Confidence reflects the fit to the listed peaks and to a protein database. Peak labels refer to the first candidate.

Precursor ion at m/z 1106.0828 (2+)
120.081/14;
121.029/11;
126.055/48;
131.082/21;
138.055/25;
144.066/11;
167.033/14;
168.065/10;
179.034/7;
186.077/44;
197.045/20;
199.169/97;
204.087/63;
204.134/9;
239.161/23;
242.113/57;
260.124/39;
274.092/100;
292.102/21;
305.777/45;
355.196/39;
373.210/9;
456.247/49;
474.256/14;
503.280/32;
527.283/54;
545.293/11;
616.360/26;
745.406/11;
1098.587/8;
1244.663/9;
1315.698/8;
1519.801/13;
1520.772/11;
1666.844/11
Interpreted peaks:
imm(F) 120.081
a1 131.082
y2 204.134
b2-H2O 242.113
b2 260.124
b3-H2O 355.196
b3 373.210
b4-H2O 456.247
b4 474.256
y5 503.280
b5-H2O 527.283
b5 545.293
y6 616.360
y7 745.406
y12 1244.663
y13 1315.698
y15 1519.801
y16 1666.844
Possible identities:
1. (+57.02)-TTLTAFGFASADLIEIGLEGK: 75%
2. none of these: 25%

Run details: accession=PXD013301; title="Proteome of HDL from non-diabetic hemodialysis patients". Species of origin: Homo sapiens. The study characterises the protein composition of HDL particles isolated from plasma of non-diabetic hemodialysis patients and compares it with HDL from healthy potential kidney donors. Label-free quantification identifies HDL proteins that are more or less abundant in hemodialysis patients. Experimental condition: material: HDL from plasma; clinical group: hemodialysis, non-diabetic. Digested with trypsin. Instrument | Q Exactive.